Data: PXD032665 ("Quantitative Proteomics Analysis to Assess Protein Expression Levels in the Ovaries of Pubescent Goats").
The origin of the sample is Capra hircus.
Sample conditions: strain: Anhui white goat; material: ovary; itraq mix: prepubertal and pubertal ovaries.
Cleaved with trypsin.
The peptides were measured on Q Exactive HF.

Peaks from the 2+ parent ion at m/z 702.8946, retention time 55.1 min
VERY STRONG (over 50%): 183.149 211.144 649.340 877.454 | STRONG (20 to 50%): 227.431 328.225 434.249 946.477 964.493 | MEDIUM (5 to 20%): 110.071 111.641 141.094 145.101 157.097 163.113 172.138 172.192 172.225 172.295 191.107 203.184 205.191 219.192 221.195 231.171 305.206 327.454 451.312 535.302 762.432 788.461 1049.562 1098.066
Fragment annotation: y2 = 231.171, y3 = 328.225, b1 = 434.249, b2 = 535.302, b3 = 649.340, b4 = 762.432, b5 = 877.454, b6 = 964.493, b6-H2O = 946.477, internal-LP-CO = 183.149, internal-LP = 211.144
Proposed peptide: [+304.2054]-ETNLDSLPLV 99%
Mods: an iTRAQ 8-plex tag on the N-terminus; Monoisotopic mass: 1403.7815 Da; Precursor error: -4.8 ppm; Explained intensity: 70%; Bonds covered: 8 of 9; Taxon: Capra hircus; Observed mass: 1403.775 Da; Specificity: one end was not made by the enzyme; Stretches of unproven order: L9-V10